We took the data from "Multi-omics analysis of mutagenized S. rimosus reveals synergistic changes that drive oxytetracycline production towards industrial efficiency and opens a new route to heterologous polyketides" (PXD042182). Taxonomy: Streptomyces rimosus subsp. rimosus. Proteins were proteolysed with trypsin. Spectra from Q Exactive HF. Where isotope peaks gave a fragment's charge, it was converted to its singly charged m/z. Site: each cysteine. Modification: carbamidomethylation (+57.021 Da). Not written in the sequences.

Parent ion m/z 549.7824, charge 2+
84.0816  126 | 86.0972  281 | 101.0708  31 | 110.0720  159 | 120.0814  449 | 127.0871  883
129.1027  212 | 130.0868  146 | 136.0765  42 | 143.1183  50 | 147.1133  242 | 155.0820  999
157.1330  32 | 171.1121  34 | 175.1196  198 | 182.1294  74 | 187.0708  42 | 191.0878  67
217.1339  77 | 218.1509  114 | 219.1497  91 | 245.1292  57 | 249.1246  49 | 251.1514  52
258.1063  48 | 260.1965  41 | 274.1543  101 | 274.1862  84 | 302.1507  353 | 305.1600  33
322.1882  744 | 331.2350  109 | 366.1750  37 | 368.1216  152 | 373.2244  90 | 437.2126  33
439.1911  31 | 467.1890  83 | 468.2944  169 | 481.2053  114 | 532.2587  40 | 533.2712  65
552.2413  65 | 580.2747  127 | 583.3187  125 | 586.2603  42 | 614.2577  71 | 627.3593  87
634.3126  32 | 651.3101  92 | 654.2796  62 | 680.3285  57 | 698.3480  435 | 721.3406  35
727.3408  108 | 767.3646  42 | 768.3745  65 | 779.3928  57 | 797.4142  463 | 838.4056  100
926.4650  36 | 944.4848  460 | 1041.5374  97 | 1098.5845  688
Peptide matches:
* GPFVDDHLAK - confident, 99%
PTMs: none
Molecular formula: C50H75N13O15
Error: -0.3 ppm
Bonds covered: 9 of 9
Taxon: Streptomyces rimosus
Observed mass: 1097.550 Da
Assignments: 147.1133 (y1), 218.1509 (y2), 331.2350 (y3), 468.2944 (y4), 583.3187 (y5), 698.3480 (y6), 797.4142 (y7), 944.4848 (y8), 1041.5374 (y9), 155.0820 (b2), 302.1507 (b3), 129.1027 (y1-H2O), 130.0868 (y1-NH3), 127.0871 (a2), 274.1543 (a3), 217.1339 (internal PF-CO), 245.1292 (internal PF), 251.1514 (internal HL), 322.1882 (internal HLA), 366.1750 (internal DHL), 368.1216 (internal DDH), 437.2126 (internal DHLA), 467.1890 (internal VDDH), 481.2053 (internal DDHL), 84.0816 (immonium K-NH3), 86.0972 (immonium L/I), 110.0720 (immonium H), 120.0814 (immonium F)